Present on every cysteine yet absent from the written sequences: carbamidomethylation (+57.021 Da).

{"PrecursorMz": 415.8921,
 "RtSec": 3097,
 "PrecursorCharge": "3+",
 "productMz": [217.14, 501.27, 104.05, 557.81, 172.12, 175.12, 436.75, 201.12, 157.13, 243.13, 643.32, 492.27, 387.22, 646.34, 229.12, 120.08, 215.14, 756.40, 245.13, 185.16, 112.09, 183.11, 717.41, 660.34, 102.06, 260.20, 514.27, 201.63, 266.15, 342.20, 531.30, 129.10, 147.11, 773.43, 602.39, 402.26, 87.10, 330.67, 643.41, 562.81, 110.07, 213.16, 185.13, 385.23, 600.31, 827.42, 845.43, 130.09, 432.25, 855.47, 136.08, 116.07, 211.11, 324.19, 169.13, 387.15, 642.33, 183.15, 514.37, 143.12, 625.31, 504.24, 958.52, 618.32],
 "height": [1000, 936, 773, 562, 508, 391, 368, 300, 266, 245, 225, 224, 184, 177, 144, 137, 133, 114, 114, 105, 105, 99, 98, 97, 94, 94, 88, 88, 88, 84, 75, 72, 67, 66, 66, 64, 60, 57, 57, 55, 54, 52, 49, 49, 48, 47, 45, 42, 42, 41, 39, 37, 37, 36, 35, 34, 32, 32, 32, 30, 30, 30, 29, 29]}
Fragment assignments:
102.06: imm. E
104.05: imm. M
112.09: imm. R-NH3
175.12: y1
185.16: VI-CO internal
201.12: EV-CO internal
201.63: y3²⁺
211.11: EV-H2O internal
213.16: VI internal
215.14: LE-CO internal
217.14: a2
229.12: EV internal
243.13: LE internal
245.13: b2
266.15: y4²⁺
324.19: LEV-H2O internal
330.67: y5²⁺
342.20: LEV internal
385.23: y3-NH3
387.22: y6²⁺
402.26: y3
436.75: y7²⁺
492.27: y8-H2O²⁺
501.27: y8²⁺
514.27: y4-NH3
531.30: y4
557.81: y9²⁺
642.33: y5-H2O
643.32: y5-NH3
660.34: y5
756.40: y6-NH3
773.43: y6
855.47: y7-NH3
Proposed peptide: MLEVIEEARR
Confidence: very high, 99%
Chemical formula: C52H92N16O17S; Calculated mass: 1244.6547 Da; Intensity explained: 74%; Backbone bonds with an ion: 8 of 9; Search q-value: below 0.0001; From protein: Probable imidazolonepropionase (amdhd1, A0A8P4KDE5); Residues: 169-178; Protein's organism: Dicentrarchus labrax; Residues the ladder does not order: A8-R9

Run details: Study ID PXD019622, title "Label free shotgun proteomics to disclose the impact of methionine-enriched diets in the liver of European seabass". Sample origin: Dicentrarchus labrax. Sample conditions: material: liver; time: 85 days of feeding. The peptides result from digestion with trypsin. MS instrument: Q Exactive.